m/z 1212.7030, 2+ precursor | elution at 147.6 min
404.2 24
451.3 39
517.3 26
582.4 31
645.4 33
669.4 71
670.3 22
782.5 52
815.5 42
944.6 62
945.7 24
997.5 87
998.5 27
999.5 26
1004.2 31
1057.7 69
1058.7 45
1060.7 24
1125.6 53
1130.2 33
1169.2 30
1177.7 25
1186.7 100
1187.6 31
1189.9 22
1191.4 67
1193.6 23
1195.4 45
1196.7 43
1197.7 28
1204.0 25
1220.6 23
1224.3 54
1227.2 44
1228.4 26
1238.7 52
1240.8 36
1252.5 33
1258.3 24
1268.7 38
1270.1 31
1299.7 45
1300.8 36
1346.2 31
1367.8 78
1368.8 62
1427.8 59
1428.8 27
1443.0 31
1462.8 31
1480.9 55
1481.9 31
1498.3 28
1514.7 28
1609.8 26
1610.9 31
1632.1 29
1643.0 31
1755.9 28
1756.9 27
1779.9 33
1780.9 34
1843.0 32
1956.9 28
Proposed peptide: [+304.2071]-VLQGLEIELQSQLSMK[+304.2071]
Match confidence: firm, 99%
Theoretical neutral mass: 2423.3955 Da | Precursor mass error: -1.7 ppm | Intensity explained: 64% | Backbone bonds with an ion: 13 of 15 | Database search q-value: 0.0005 | Organism: Homo sapiens | Residues whose order the peaks leave open: G4-L5, S11-Q12
Explained peaks: b(8) (1186.7) | y(6) (997.5) | y(9) (1367.8) | y(3) (669.4) | b(7) (1057.7) | b(6) (944.6) | y(9) iso1 (1368.8) | b(10) (1427.8) | y(10) (1480.9) | y(7) (1125.6) | y(8) (1238.7) | y(4) (782.5) | b(9) (1299.7) | b(7) iso1 (1058.7) | b(5) (815.5) | y(1) (451.3) | b(9) iso1 (1300.8) | y(13) iso1 (1780.9) | y(13) (1779.9) | b(3) (645.4) | b(14) (1843.0) | b(8) iso1 (1187.6) | y(10) iso1 (1481.9) | b(12) (1643.0) | y(2) (582.4) | y(11) iso1 (1610.9) | b(13) (1755.9) | b(10) iso1 (1428.8) | b(13) iso1 (1756.9) | y(6) iso1 (998.5) | b(2) (517.3) | y(11) (1609.8) | precursor-18^2 (1204.0) | b(6) iso1 (945.7) | b(1) (404.2) | y(8)-18 (1220.6) | y(3) iso1 (670.3)

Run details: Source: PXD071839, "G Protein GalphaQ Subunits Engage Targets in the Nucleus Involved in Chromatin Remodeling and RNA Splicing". The origin of the sample is Homo sapiens. The sample: strain: HEK293A; material: cells; extract: streptavidin pulldown of biotinylated proteins; multiplexed conditions: Galphaq(Q209L)-TurboID, Galphaq(wild type)-TurboID, TurboID-CaaX control. Digestion: trypsin. Which instrument and fragmentation? Orbitrap Fusion and CID. Low-resolution MS/MS; allow 0.5 m/z on fragment masses.